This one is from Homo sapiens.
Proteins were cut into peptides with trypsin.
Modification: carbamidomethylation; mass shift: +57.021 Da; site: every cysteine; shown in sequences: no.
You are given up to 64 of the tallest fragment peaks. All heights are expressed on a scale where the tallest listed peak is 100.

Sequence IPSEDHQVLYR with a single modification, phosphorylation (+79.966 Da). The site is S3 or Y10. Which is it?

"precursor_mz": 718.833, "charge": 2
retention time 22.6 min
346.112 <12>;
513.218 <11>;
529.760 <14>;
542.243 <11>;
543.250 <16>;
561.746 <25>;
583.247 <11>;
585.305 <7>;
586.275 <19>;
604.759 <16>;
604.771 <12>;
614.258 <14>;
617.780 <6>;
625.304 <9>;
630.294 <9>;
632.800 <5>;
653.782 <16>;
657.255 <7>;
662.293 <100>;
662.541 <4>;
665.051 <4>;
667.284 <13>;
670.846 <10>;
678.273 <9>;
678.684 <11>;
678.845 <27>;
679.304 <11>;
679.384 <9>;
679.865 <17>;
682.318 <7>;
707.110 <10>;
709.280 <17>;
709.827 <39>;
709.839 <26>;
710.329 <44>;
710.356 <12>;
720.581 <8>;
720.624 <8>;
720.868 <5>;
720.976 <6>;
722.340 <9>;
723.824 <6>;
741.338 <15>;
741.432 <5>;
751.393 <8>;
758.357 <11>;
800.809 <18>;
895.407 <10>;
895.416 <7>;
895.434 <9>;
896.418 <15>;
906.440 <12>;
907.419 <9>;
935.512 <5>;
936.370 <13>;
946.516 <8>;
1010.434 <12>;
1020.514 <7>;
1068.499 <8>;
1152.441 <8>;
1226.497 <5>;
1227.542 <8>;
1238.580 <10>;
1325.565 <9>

b5 at 542.243, b8 at 906.440 and y7 at 1010.434 can be matched with the modification on Y10, but not with it on S3. Y10 carries the modification: IPSEDHQVLY[Phospho]R.

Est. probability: 0.99
Labelled peaks: 513.22 = y3-H2O, 542.24 = b5, 604.76 = y9-H2O^2, 630.29 = y4, 653.78 = y10-NH3^2, 662.29 = y10^2, 679.30 = b6, 709.83 = precursor-H2O^2, 710.33 = precursor-NH3^2, 741.34 = y5-NH3, 758.36 = y5, 895.42 = y6, 906.44 = b8, 1010.43 = y7, 1226.50 = y9